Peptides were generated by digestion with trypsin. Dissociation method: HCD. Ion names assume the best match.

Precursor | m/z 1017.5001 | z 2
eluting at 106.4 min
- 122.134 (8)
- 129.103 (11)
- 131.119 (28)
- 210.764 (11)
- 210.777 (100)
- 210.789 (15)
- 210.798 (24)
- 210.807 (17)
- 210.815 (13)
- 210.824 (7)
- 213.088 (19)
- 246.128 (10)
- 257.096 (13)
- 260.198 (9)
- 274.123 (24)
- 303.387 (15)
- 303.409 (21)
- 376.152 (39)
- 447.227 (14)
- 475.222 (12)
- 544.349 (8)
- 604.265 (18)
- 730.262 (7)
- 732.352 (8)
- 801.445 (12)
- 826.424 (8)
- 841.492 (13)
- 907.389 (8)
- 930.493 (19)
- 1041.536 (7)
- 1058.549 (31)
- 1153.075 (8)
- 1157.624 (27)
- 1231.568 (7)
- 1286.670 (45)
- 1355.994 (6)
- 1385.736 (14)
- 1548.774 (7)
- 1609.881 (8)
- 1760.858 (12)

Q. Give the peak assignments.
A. 260.198 is y2+, 544.349 is y5+, 801.445 is y7+, 930.493 is y8+, 1058.549 is y9+, 1157.624 is y10+, 1286.670 is y11+, 1385.736 is y12+, 1548.774 is y13+, 1760.858 is y15+, 274.123 is b2+, 129.103 is y1-H2O+, 1041.536 is y9-NH3+, 246.128 is a2+, 376.152 is PDY internal, 475.222 is PDYV internal, 604.265 is PDYVE internal

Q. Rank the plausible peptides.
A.
- LC(+57.02)PDYVEVQEEQGNLLK - almost certain

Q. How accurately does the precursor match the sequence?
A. Compared with the calculated m/z (1017.4961), the error amounts to +4.0 ppm.

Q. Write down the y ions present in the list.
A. y2, y5, y7, y8, y9, y10, y11, y12, y13 and y15.

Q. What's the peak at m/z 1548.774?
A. It is y13+ at m/z 1548.774: the last 13 residues (YVEVQEEQGNLLK), charge 1+.